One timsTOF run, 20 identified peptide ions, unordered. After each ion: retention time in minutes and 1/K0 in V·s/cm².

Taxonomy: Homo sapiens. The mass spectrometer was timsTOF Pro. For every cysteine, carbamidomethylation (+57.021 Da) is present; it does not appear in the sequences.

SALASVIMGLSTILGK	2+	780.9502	109.0	1.129
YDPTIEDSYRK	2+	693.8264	31.1	0.976
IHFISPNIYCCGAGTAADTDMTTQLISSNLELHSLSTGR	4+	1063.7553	87.9	1.111
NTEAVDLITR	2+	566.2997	44.8	0.887
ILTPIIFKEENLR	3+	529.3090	65.9	0.861
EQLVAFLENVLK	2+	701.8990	102.3	1.023
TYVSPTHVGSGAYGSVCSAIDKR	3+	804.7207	46.4	1.045
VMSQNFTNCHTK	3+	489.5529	21.7	0.789
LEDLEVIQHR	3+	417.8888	41.0	0.759
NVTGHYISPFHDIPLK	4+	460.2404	55.3	0.850
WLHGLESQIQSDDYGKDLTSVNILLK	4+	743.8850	82.7	0.998
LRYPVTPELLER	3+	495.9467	57.8	0.820
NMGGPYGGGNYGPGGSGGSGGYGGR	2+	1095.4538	39.3	1.154
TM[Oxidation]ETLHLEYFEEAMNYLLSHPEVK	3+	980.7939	102.2	1.172
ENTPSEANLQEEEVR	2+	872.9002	38.1	1.057
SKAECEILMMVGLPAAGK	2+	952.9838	75.9	1.163
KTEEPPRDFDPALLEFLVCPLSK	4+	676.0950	95.4	0.825
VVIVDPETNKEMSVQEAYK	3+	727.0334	52.2	0.955
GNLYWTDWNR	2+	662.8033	61.6	0.970
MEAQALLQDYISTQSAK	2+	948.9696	74.2	1.167